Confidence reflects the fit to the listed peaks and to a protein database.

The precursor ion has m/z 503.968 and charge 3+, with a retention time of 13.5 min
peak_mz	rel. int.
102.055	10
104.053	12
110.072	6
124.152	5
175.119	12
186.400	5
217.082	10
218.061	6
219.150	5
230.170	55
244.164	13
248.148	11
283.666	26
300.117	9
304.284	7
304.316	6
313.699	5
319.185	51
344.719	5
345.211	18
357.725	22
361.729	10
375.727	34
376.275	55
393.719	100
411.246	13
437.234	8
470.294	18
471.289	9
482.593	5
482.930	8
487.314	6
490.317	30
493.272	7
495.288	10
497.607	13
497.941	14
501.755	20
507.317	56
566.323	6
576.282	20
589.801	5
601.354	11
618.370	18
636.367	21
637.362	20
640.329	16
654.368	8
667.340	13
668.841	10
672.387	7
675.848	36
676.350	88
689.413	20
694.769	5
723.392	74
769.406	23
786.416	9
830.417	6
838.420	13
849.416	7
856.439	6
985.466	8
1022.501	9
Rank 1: (tmt)-QHAALAAQNK(tmt)
Est. probability: 0.99
Monoisotopic mass: 1508.8829 Da
Cleavages seen: 7 of 9
Source protein: Actin-binding LIM protein 1 (Ablim1, A0A8I5Y6A1)
Position in protein: 641-650
Taxon: Rattus norvegicus
Observed mass: 1508.882 Da
Fragment ions:
ion	m/z
y1 +K(tmt)	376.275
y2 +N	490.317
y4 +AQ	689.413
y4++	345.211
b2 +(tmt)-QH	495.288
b2++	248.148
b3 +A	566.323
b3++	283.666
b4 +A	637.362
b4++	319.185
b5++ +L	375.727
b6++ +A	411.246
y3-NH3	601.354
y4-NH3	672.387
imm(H)	110.072
cleaved tag	230.170

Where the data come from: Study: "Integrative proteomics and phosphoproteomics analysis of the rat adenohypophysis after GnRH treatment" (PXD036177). The sample originates from Rattus norvegicus. Protein cleavage by trypsin. Mass spectrometer: Q Exactive HF. Fragmentation method: HCD.